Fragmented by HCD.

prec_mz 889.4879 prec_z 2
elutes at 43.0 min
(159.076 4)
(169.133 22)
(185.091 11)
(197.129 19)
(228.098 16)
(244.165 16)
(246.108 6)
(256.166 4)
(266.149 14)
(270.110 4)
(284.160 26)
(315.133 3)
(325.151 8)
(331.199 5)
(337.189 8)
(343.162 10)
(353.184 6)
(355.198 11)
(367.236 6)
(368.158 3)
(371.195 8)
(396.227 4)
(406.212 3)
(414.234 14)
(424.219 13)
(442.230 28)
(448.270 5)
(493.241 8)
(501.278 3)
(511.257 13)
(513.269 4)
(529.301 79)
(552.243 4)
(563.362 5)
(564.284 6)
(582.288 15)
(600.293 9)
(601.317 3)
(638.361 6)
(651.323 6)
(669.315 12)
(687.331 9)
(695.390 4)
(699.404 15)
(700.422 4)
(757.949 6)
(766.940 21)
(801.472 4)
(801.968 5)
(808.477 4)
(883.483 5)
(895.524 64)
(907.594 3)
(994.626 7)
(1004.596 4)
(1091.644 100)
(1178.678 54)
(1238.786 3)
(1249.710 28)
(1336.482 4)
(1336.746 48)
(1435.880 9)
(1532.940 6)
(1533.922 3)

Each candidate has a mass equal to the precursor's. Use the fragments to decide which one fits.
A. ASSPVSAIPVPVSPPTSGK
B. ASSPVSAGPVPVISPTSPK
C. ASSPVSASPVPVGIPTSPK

Option C: ASSPVSASPVPVGIPTSPK.

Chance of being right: 99%
Fragment assignments:
159.076  b2
169.133  internal PV-CO
185.091  internal SP
197.129  internal PV
228.098  b3-H2O
244.165  y2
246.108  b3
266.149  internal SPV-H2O
284.160  internal SPV
325.151  b4-H2O
331.199  y3
343.162  b4
355.198  internal PVSA
367.236  internal PVGI
371.195  internal SSPV
414.234  y4-H2O
424.219  b5-H2O
442.230  b5
448.270  y9²⁺
511.257  b6-H2O
529.301  y5
582.288  b7-H2O
600.293  b7
669.315  b8-H2O
687.331  b8
699.404  y7
766.940  y16²⁺
895.524  y9
1091.644  y11
1178.678  y12
1249.710  y13
1336.746  y14